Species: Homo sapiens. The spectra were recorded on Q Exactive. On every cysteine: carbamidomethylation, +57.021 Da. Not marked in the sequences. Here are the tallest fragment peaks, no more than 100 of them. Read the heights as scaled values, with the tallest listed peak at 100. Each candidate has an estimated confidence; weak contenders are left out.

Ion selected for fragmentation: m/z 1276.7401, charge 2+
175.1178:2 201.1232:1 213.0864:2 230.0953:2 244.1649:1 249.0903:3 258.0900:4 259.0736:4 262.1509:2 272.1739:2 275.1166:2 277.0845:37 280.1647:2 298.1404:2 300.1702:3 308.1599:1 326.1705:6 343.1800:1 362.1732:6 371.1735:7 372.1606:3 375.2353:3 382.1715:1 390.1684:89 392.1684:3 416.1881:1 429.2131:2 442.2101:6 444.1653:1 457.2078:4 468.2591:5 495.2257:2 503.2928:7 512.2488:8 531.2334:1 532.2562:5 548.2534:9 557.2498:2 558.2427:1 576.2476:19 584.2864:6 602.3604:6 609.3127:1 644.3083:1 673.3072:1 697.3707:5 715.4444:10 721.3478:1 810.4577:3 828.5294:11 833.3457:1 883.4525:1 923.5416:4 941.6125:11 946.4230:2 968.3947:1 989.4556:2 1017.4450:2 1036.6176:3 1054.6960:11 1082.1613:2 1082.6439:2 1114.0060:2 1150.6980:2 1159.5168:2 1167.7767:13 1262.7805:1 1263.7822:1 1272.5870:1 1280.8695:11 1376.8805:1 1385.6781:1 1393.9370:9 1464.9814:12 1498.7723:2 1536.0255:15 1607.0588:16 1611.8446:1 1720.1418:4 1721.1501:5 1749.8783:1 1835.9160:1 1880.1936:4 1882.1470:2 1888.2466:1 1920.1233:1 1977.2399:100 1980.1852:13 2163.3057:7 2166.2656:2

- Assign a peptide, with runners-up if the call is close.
  1. M(+15.99)ELWPCLAAALLLLLLLVQLSR (0.99)

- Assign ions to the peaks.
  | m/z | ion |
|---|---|
| 1977.2399 | y18 |
| 390.1684 | b3 |
| 277.0845 | b2 |
| 576.2476 | b4 |
| 1607.0588 | y15 |
| 1536.0255 | y14 |
| 1167.7767 | y10 |
| 1464.9814 | y13 |
| 941.6125 | y8 |
| 1280.8695 | y11 |
| 1054.6960 | y9 |
| 828.5294 | y7 |
| 715.4444 | y6 |
| 548.2534 | a4 |
| 1393.9370 | y12 |
| 512.2488 | b4-CH4SO |
| 503.2928 | y4 |
| 2163.3057 | y19 |
| 371.1735 | internal-PCL |
| 602.3604 | y5 |
| 326.1705 | b3-CH4SO |
| 584.2864 | internal-PCLAAA |
| 362.1732 | a3 |
| 442.2101 | internal-PCLA |
| 1721.1501 | y16 M+1 |
| 259.0736 | b2-H2O |
| 1880.1936 | y17 |
| 1720.1418 | y16 |
| 258.0900 | internal-PC |
| 372.1606 | b3-H2O |
| 249.0903 | a2 |
| 375.2353 | y3 |
| 300.1702 | internal-LW |
| 175.1178 | y1 |
| 989.4556 | a8 |
| 1082.1613 | y19++ |
| 557.2498 | internal-LWPC |
| 272.1739 | internal-LW-CO |
| 262.1509 | y2 |
| 1159.5168 | b10 |
| 213.0864 | b2-CH4SO |
| 1498.7723 | b13 |
| 1017.4450 | b8 |
| 230.0953 | internal-PC-CO |
| 429.2131 | internal-ELW |
| 946.4230 | b7 |
| 558.2427 | b4-H2O |
| 201.1232 | internal-LS |
| 673.3072 | b5 |
| 1611.8446 | b14 |
| 1385.6781 | b12 |
| 1272.5870 | b11 |
| 444.1653 | internal-WPC |

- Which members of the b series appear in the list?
  b2, b3, b4, b5, b7, b8, b10, b11, b12, b13 and b14.

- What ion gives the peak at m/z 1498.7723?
  The ion observed at m/z 1498.7723 is b13. It represents the first 13 residues (MELWPCLAAALLL), charge 1+.

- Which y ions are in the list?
  y1, y2, y3, y4, y5, y6, y7, y8, y9, y10, y11, y12, y13, y14, y15, y16, y17, y18 and y19.